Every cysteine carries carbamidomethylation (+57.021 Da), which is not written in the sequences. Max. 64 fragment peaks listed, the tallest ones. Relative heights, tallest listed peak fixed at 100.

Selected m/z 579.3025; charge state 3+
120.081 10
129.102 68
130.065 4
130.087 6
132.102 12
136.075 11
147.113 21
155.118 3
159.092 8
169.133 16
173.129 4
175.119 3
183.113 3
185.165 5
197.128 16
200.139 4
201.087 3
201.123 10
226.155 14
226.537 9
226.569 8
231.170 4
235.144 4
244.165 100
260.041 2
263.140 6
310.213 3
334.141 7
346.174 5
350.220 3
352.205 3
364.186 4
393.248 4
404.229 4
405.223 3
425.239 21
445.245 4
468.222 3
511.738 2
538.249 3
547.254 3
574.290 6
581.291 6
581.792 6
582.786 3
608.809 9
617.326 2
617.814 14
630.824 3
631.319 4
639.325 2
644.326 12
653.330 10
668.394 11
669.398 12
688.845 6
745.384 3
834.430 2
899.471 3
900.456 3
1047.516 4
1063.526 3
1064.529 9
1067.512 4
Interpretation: VIHSRPDINDSAAEVL (0.80)
Neutral mass: 1734.886 Da
Marked peaks:
132.102: y1
231.170: y2
350.220: b3
574.290: b10^2
617.814: b11^2
653.330: b12^2
688.845: b13^2
608.809: b11-H2O^2
644.326: b12-H2O^2
185.165: a2

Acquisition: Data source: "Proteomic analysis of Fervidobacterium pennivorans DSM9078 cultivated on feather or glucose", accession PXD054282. Sample source (organism): Fervidobacterium pennivorans DSM 9078. Protease: trypsin. The instrument in this experiment was Orbitrap Exploris 480.